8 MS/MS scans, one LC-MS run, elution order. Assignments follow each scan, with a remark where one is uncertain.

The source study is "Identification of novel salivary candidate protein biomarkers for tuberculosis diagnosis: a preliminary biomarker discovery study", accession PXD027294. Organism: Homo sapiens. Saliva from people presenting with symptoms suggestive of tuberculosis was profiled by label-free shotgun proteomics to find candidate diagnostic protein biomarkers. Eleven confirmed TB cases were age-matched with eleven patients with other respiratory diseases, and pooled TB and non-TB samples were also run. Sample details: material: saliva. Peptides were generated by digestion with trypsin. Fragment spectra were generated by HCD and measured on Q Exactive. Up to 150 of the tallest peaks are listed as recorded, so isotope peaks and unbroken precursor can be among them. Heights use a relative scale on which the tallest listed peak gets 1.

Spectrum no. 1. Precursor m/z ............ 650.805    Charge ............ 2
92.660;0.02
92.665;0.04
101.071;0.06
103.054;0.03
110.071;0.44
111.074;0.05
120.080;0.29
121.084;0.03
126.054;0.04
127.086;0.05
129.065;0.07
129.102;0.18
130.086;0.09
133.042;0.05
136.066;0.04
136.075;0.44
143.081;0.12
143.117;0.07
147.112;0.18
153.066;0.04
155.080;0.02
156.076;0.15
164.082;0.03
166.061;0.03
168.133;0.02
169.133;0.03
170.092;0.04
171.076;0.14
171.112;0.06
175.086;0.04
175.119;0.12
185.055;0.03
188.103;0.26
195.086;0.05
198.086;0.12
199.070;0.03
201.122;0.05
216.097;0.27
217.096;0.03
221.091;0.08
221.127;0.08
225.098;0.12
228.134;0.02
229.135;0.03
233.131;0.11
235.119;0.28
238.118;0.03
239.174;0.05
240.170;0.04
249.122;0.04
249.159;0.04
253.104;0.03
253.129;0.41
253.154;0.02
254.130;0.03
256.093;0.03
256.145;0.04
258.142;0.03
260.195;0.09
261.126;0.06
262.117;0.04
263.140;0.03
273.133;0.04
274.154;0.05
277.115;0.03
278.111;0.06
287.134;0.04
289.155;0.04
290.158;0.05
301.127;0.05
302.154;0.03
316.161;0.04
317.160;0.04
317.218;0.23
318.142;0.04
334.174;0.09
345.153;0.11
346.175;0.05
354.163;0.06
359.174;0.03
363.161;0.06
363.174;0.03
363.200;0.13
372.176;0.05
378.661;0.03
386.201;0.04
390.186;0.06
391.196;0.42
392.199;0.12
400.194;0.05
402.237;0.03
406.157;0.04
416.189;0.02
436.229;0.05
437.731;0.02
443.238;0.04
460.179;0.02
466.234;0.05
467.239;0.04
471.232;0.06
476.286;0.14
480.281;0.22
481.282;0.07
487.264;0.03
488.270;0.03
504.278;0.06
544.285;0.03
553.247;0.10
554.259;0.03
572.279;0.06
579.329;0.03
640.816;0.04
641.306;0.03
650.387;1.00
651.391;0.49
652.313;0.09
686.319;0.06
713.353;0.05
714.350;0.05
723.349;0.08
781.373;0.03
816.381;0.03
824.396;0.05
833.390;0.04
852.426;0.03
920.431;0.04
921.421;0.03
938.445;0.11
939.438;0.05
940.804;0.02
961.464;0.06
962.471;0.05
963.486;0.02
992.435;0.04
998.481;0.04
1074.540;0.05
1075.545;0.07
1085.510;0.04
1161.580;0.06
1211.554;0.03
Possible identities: {"NTFNTAVYHPH": "99%"}
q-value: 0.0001
From protein: Mucin-21 (MUC21, Q5SSG8)
Location: 510-520
Assigned peaks: {"110.071": "immonium H", "111.074": "immonium H+i", "120.080": "immonium F", "121.084": "immonium F+i", "136.075": "immonium Y", "156.076": "y1", "188.103": "a2", "198.086": "b2-H2O", "199.070": "b2-NH3", "216.097": "b2", "235.119": "y2-H2O", "253.129": "y2", "254.130": "y2+i", "287.134": "internal NTA", "334.174": "internal AVY", "345.153": "b3-H2O", "363.161": "b3", "372.176": "y3-H2O", "386.201": "internal NTAV", "390.186": "y3", "400.194": "internal VYH", "460.179": "b4-NH3", "471.232": "internal AVYH", "553.247": "y4", "723.349": "y6", "824.396": "y7", "920.431": "y8-H2O", "921.421": "y8-NH3", "938.445": "y8", "1085.510": "y9"}

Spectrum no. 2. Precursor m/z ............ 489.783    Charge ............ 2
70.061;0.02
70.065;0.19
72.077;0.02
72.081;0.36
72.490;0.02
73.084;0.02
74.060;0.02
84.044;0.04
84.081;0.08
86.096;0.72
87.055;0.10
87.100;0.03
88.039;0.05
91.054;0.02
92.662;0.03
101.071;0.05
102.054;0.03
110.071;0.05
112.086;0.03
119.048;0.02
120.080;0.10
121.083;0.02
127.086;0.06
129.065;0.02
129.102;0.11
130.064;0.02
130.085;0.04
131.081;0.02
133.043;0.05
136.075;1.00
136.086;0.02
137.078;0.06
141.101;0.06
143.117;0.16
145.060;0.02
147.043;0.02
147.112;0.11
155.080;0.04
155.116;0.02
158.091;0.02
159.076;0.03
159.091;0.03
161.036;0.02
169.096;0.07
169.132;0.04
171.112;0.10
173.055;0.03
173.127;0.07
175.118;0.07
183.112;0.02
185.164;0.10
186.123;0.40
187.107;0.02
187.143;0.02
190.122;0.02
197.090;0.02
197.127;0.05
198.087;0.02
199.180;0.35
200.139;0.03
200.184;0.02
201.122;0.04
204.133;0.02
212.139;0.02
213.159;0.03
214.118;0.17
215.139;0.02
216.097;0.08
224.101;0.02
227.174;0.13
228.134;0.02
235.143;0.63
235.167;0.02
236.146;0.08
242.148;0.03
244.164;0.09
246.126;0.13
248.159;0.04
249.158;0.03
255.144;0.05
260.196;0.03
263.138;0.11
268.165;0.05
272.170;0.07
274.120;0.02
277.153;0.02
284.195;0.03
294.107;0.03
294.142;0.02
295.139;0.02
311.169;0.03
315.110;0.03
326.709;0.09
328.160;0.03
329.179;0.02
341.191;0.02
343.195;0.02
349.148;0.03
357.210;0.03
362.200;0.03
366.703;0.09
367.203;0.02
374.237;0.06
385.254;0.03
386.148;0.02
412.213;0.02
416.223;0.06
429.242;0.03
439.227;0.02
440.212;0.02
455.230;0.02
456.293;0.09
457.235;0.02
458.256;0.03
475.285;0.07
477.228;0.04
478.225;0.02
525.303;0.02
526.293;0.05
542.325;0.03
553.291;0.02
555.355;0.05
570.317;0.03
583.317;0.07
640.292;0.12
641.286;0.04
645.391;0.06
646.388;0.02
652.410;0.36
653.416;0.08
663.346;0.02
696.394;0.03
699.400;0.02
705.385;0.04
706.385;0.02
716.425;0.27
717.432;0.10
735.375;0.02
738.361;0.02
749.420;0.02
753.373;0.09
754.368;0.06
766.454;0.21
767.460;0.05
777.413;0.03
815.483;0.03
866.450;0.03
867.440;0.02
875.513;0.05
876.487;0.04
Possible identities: {"YVAGITNLK": "95%"}
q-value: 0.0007
From protein: Lactotransferrin (LTF, P02788)
Location: 686-694
Assigned peaks: {"72.081": "immonium V", "73.084": "immonium V+i", "74.060": "immonium T", "84.081": "immonium K-NH3", "86.096": "immonium L/I", "87.055": "immonium N", "87.100": "immonium L/I+i", "129.102": "y1-H2O", "130.085": "y1-NH3", "136.075": "immonium Y", "137.078": "immonium Y+i", "147.112": "y1", "228.134": "internal VAG", "235.143": "a2", "236.146": "a2+i", "242.148": "internal AGI", "260.196": "y2", "263.138": "b2", "311.169": "internal ITN-H2O", "329.179": "internal ITN", "343.195": "internal AGIT", "357.210": "y3-NH3", "374.237": "y3", "458.256": "y4-NH3", "475.285": "y4", "645.391": "y6", "699.400": "y7-NH3", "716.425": "y7", "717.432": "y7+i"}

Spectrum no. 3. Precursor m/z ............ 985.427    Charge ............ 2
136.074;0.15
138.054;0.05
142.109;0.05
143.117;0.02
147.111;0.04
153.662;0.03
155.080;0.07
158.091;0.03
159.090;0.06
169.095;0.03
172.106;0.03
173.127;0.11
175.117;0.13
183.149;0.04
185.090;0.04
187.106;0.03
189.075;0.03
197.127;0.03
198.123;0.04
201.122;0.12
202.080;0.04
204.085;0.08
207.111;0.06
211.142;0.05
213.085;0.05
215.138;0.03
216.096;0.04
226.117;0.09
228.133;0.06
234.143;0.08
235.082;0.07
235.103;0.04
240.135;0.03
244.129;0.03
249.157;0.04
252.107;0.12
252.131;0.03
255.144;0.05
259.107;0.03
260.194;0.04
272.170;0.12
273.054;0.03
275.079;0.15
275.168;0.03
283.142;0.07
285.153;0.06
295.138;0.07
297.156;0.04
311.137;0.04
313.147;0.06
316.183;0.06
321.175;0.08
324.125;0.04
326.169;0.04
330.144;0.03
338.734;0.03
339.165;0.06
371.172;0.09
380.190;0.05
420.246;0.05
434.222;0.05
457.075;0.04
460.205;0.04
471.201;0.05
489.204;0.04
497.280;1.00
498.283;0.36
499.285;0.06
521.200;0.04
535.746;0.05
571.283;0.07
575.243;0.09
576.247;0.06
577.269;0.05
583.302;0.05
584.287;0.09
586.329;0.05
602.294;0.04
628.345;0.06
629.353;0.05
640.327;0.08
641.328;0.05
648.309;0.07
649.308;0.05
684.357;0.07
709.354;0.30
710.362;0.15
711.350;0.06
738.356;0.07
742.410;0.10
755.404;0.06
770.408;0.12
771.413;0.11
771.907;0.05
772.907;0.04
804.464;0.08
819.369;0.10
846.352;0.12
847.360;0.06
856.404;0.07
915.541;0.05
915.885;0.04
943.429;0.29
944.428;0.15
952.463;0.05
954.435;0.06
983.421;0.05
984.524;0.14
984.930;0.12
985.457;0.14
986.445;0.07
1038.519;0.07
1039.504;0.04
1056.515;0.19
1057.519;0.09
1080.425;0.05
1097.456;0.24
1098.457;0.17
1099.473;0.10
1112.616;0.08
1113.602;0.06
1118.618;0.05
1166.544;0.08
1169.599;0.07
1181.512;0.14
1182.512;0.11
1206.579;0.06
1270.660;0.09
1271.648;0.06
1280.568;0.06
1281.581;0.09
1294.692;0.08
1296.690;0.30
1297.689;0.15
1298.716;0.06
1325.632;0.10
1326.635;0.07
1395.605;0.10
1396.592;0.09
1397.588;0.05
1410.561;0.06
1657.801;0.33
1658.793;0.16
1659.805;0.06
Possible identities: {"DPGASFDVNDQDPDPQPR": "99%"}
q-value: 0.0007
From protein: Furin (FURIN, P09958)
Location: 168-185
Assigned peaks: {"158.091": "y1-NH3", "175.117": "y1", "185.090": "a2", "213.085": "b2", "216.096": "internal GAS", "226.117": "internal PGA", "255.144": "y2-NH3", "272.170": "y2", "313.147": "internal PGAS", "497.280": "y4", "498.283": "y4+i", "499.285": "y4+2i", "575.243": "b6", "576.247": "b6+i", "709.354": "y6", "710.362": "y6+i", "1181.512": "y10", "1182.512": "y10+i", "1280.568": "y11", "1281.581": "y11+i", "1395.605": "y12"}

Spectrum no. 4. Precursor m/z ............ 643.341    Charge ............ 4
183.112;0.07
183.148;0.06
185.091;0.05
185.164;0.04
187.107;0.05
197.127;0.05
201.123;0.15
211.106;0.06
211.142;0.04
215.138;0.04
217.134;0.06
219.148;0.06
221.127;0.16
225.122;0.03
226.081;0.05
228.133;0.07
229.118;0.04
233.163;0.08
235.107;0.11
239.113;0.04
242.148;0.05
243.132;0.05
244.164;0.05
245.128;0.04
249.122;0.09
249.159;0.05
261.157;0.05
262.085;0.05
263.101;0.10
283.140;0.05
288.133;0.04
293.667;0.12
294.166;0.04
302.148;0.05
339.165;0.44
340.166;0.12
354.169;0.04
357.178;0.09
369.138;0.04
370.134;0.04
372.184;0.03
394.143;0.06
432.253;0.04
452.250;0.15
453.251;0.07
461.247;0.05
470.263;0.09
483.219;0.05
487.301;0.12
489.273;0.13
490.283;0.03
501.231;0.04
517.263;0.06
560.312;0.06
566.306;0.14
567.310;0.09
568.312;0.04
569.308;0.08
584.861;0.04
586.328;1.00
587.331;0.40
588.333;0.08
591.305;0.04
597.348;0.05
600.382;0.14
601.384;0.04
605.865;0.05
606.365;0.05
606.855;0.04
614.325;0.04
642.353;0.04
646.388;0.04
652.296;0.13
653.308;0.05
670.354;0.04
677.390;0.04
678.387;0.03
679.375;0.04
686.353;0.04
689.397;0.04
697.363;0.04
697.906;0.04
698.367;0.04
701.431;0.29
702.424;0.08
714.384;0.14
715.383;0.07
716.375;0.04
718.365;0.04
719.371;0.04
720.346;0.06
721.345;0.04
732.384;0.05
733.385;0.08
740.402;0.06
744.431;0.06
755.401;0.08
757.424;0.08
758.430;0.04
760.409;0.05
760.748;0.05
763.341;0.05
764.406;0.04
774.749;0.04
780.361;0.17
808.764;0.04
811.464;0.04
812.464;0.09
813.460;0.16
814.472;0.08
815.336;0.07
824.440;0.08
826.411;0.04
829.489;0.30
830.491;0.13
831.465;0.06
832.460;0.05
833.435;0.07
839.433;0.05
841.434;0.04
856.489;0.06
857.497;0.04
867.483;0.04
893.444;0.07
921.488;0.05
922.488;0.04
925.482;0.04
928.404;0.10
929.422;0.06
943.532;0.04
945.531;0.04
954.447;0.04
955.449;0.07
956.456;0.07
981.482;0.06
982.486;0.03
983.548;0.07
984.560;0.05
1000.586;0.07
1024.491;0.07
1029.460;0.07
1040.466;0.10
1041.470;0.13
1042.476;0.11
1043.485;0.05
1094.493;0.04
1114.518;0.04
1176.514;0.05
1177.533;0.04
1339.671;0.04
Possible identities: {"FTC[Carbamidomethyl]TVTHTDLPSPLK[Carbamyl]QTISRPK": "40%", "something unlisted": "60%"}
Assigned peaks: {"221.127": "a2", "244.164": "y2", "249.122": "b2", "470.263": "y4-NH3", "487.301": "y4", "597.348": "y10-NH3^2", "600.382": "y5", "601.384": "y5+i", "605.865": "y10^2", "606.365": "y10^2+i", "689.397": "y12-NH3^2", "697.906": "y12^2", "701.431": "y6", "774.749": "y20^3", "811.464": "y7-H2O", "812.464": "y7-NH3", "829.489": "y7", "830.491": "y7+i", "983.548": "y8-NH3", "984.560": "y8-NH3+i", "1000.586": "y8", "1176.514": "b10"}

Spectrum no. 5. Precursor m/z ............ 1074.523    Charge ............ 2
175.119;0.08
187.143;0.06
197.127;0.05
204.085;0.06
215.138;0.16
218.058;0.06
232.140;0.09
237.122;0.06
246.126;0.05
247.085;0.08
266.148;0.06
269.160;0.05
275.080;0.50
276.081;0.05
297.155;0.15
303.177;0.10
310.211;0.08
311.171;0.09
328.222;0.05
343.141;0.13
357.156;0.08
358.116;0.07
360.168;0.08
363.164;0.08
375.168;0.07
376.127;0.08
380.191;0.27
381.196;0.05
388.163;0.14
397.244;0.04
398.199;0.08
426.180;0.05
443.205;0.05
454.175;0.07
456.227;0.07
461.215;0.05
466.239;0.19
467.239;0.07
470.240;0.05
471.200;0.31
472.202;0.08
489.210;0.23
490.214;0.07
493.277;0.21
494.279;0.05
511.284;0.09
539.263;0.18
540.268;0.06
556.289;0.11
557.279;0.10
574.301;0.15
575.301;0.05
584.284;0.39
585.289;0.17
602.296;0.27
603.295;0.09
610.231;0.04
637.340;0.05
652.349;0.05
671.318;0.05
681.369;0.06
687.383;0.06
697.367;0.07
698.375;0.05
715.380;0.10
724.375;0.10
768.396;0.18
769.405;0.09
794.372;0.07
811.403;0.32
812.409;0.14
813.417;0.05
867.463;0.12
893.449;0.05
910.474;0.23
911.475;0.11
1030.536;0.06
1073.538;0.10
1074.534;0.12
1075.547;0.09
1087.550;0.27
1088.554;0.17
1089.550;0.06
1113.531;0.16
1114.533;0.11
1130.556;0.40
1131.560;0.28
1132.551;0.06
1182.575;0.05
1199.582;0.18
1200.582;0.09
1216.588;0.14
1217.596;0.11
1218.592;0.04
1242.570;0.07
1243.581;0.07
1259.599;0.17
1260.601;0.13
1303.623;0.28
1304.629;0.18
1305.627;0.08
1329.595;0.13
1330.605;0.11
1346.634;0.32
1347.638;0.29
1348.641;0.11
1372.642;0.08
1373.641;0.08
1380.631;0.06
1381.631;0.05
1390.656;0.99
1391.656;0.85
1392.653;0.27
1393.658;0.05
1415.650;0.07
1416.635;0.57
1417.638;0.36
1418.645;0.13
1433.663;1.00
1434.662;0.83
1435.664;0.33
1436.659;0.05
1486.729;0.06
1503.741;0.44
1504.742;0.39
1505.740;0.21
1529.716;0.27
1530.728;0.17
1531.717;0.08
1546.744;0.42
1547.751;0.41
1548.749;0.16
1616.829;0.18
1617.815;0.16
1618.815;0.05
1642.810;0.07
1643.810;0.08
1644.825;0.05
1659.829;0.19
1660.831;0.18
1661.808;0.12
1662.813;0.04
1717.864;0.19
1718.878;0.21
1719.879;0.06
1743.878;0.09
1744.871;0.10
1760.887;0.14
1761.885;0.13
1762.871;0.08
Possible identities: {"GGC[Carbamidomethyl]ITLISSEGYVSSK[Carbamyl]YAGR": "90%"}
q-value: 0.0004
From protein: Polymeric immunoglobulin receptor (PIGR, P01833)
Location: 62-81
Assigned peaks: {"175.119": "y1", "187.143": "internal IT-CO", "197.127": "internal IT-H2O", "215.138": "internal IT", "218.058": "internal GC[Carbamidomethyl]", "232.140": "y2", "247.085": "a3", "275.080": "b3", "276.081": "b3+i", "303.177": "y3", "310.211": "internal ITL-H2O", "328.222": "internal ITL", "357.156": "internal C[Carbamidomethyl]IT-H2O", "360.168": "a4", "375.168": "internal C[Carbamidomethyl]IT", "388.163": "b4", "461.215": "a5", "466.239": "y4", "467.239": "y4+i", "471.200": "b5-H2O", "472.202": "b5-H2O+i", "489.210": "b5", "490.214": "b5+i", "574.301": "a6", "575.301": "a6+i", "584.284": "b6-H2O", "585.289": "b6-H2O+i", "602.296": "b6", "603.295": "b6+i", "637.340": "y5", "687.383": "a7", "697.367": "b7-H2O", "698.375": "b7-H2O+i", "715.380": "b7", "724.375": "y6", "794.372": "y7-NH3", "811.403": "y7", "812.409": "y7+i", "813.417": "y7+2i", "893.449": "y8-NH3", "910.474": "y8", "911.475": "y8+i", "1113.531": "y10-NH3", "1114.533": "y10-NH3+i", "1130.556": "y10", "1131.560": "y10+i", "1242.570": "y11-NH3", "1243.581": "y11-NH3+i", "1259.599": "y11", "1260.601": "y11+i", "1329.595": "y12-NH3", "1330.605": "y12-NH3+i", "1346.634": "y12", "1347.638": "y12+i", "1348.641": "y12+2i", "1415.650": "y13-H2O", "1416.635": "y13-NH3", "1417.638": "y13-NH3+i", "1418.645": "y13-NH3+2i", "1433.663": "y13", "1434.662": "y13+i", "1435.664": "y13+2i", "1436.659": "y13+3i", "1529.716": "y14-NH3", "1530.728": "y14-NH3+i", "1546.744": "y14", "1547.751": "y14+i", "1548.749": "y14+2i", "1642.810": "y15-NH3", "1643.810": "y15-NH3+i", "1644.825": "y15-NH3+2i", "1659.829": "y15", "1660.831": "y15+i", "1760.887": "y16", "1761.885": "y16+i"}

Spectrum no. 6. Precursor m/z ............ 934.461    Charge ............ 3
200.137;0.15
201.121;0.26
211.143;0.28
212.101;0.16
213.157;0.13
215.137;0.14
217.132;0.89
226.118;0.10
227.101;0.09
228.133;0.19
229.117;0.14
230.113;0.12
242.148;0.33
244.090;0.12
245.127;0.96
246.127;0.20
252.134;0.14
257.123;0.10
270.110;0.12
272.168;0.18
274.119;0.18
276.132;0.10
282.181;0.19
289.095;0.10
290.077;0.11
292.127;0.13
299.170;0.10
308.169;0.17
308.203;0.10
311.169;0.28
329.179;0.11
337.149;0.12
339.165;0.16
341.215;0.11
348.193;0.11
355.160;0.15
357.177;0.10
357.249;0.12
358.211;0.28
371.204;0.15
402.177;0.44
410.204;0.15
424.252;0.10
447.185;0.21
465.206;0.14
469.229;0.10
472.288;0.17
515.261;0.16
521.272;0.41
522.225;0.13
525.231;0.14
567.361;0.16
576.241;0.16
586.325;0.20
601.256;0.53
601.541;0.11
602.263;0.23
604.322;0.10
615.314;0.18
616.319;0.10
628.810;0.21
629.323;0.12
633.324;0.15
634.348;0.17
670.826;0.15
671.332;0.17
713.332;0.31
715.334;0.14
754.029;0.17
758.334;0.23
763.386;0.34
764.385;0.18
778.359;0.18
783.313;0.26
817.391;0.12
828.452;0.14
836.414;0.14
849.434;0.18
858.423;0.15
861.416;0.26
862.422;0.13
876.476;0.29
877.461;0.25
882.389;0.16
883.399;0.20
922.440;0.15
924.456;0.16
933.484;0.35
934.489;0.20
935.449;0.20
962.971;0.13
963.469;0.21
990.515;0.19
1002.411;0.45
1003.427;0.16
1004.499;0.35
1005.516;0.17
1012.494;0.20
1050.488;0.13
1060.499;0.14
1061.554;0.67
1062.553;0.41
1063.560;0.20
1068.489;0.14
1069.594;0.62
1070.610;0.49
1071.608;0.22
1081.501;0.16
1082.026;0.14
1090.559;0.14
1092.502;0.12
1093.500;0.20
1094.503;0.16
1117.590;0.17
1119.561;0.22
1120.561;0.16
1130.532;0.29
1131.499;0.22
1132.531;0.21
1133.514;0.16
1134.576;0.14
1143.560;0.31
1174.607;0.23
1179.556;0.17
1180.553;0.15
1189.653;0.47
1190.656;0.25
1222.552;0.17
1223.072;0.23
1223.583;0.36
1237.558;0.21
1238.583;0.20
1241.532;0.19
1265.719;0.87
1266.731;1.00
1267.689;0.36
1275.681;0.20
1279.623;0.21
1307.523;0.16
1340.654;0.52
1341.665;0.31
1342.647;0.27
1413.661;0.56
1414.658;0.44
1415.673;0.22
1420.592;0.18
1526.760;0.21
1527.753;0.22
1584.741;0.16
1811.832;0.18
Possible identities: {"PFIYQEVIDLGGEPIKSSDYFGNGR": "90%"}
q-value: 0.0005
Assigned peaks: {"217.132": "a2", "228.133": "internal LGG", "244.090": "internal GGE", "245.127": "b2", "339.165": "internal QEV-H2O", "357.177": "internal QEV", "358.211": "b3", "521.272": "b4", "670.826": "y12^2", "671.332": "y12^2+i", "713.332": "y6", "778.359": "b6", "877.461": "b7", "962.971": "y18^2", "963.469": "y18^2+i", "990.515": "b8", "1002.411": "y9", "1012.494": "y19^2", "1068.489": "y20-NH3^2", "1130.532": "y10", "1132.531": "y21-NH3^2", "1275.681": "b11", "1340.654": "y12", "1341.665": "y12+i", "1811.832": "y17"}

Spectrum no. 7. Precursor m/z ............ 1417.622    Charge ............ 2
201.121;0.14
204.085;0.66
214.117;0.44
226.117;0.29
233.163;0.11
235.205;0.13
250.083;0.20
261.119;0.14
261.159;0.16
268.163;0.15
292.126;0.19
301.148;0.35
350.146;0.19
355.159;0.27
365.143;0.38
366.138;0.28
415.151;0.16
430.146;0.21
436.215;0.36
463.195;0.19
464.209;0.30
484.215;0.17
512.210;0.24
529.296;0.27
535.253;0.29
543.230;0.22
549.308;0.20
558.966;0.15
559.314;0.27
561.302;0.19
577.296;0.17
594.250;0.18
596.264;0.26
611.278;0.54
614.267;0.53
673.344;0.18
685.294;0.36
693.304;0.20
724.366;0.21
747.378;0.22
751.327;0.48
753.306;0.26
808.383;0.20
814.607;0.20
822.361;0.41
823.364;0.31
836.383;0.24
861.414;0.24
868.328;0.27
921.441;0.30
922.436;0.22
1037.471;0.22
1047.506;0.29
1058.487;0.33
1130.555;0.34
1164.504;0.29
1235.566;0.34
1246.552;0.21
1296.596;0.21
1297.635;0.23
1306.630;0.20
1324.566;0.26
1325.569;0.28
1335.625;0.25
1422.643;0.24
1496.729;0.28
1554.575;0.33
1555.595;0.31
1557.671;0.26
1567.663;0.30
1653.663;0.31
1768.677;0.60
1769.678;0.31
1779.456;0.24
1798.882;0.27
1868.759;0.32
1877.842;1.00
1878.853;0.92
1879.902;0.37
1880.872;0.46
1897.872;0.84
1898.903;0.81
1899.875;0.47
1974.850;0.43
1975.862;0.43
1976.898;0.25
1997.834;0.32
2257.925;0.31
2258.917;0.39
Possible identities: {"YSNVIFLEVDVDDC[Carbamidomethyl]QDVASEC[Carbamidomethyl]EVK picked at isotope +1": "35%", "something unlisted": "65%"}
Assigned peaks: {"365.143": "b3", "436.215": "a4", "464.209": "b4", "535.253": "y4", "577.296": "b5", "724.366": "b6", "751.327": "y6", "822.361": "y7", "823.364": "y7+i", "921.441": "y8", "1164.504": "y10", "1324.566": "y11", "1325.569": "y11+i", "1335.625": "y23^2", "1554.575": "y13", "1653.663": "y14", "1768.677": "y15", "1769.678": "y15+i"}

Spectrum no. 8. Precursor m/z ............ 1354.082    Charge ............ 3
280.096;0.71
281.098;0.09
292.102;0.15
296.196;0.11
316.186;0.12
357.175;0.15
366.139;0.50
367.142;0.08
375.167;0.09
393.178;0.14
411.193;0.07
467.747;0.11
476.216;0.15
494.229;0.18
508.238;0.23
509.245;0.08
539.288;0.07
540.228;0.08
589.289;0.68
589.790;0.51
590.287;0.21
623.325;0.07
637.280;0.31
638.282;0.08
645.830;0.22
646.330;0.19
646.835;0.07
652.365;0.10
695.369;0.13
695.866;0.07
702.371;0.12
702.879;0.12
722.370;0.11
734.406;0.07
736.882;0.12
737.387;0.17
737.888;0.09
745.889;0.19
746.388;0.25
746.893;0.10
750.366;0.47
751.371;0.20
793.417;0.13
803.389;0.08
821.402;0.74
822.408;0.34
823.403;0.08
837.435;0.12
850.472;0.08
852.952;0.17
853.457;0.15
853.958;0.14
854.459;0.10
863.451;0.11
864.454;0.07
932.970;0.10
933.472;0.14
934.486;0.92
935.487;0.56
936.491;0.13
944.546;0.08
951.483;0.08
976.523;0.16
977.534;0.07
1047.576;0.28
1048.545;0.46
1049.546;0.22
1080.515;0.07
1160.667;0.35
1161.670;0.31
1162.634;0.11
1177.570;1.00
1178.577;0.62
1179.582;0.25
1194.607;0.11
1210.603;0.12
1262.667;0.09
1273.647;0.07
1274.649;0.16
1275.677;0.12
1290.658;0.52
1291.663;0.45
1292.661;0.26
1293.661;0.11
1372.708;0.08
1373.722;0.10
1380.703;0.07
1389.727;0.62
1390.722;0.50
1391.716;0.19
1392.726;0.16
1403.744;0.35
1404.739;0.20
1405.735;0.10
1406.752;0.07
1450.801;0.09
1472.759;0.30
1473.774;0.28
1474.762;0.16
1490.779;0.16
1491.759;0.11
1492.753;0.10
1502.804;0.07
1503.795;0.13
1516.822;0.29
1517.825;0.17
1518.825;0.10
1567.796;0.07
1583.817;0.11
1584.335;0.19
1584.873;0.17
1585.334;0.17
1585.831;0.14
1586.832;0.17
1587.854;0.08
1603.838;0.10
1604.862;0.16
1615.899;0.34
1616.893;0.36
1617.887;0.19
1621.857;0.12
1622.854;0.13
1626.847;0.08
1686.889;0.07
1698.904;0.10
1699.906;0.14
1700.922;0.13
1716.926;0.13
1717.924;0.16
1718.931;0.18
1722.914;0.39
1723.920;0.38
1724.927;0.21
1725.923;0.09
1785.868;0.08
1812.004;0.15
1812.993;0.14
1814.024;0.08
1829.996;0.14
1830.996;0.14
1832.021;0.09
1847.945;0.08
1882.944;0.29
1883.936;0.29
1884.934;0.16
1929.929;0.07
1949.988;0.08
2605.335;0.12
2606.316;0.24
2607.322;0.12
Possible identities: {"ATVAVYLESLQDTKITLIINWLQEALSSASLAHMKAK picked at isotope +3": "35%", "something unlisted": "65%"}
Assigned peaks: {"722.370": "y14^2", "934.486": "b9", "935.487": "b9+i", "936.491": "b9+2i", "1047.576": "b10", "1162.634": "y21^2", "1273.647": "b12-NH3", "1274.649": "b12-NH3+i", "1290.658": "b12", "1291.663": "b12+i", "1292.661": "b12+2i", "1293.661": "b12+3i", "1373.722": "b13-H2O", "1586.832": "b29^2", "1621.857": "b30-NH3^2", "1686.889": "b31^2", "1716.926": "b16-NH3", "1717.924": "y31-H2O^2", "1829.996": "b17-NH3", "1830.996": "b17-NH3+i", "1847.945": "b34-NH3^2"}